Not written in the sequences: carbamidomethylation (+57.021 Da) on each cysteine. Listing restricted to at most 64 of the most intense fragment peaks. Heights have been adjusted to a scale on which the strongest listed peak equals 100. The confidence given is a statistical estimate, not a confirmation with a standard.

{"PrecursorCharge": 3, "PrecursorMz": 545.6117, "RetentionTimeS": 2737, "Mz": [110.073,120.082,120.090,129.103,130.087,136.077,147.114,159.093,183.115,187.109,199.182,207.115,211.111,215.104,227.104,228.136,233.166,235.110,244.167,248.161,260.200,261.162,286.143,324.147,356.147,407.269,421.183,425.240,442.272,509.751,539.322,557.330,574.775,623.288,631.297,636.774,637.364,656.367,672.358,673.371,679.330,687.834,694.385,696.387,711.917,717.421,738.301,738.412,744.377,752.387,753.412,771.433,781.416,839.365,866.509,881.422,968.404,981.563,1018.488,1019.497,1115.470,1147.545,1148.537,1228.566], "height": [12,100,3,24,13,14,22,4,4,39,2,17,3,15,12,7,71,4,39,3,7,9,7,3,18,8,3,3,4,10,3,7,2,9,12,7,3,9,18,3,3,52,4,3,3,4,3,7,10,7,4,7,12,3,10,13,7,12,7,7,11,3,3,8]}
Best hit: FILNEHEDTEFLK (confidence 99%)
Monoisotopic mass: 1633.7988 Da | Stretches of unproven order: T9-E10
Peak annotations: 120.082 is immonium F, 233.166 is a_2, 687.834 is y_11^2, 129.103 is y_1-H2O, 147.114 is y_1, 881.422 is y_7, 130.087 is y_1-NH3, 631.297 is y_10^2, 110.073 is immonium H, 509.751 is y_8^2, 744.377 is y_12^2, 261.162 is b_2, 1228.566 is b_10, 407.269 is y_3, 260.200 is y_2, 1019.497 is y_8 isotope, 1018.488 is y_8, 752.387 is y_6, 228.136 is internal LN, 637.364 is y_5, 679.330 is y_11-NH3^2, 1147.545 is y_9

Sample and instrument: The origin of the sample is Homo sapiens. The fragments were produced by HCD.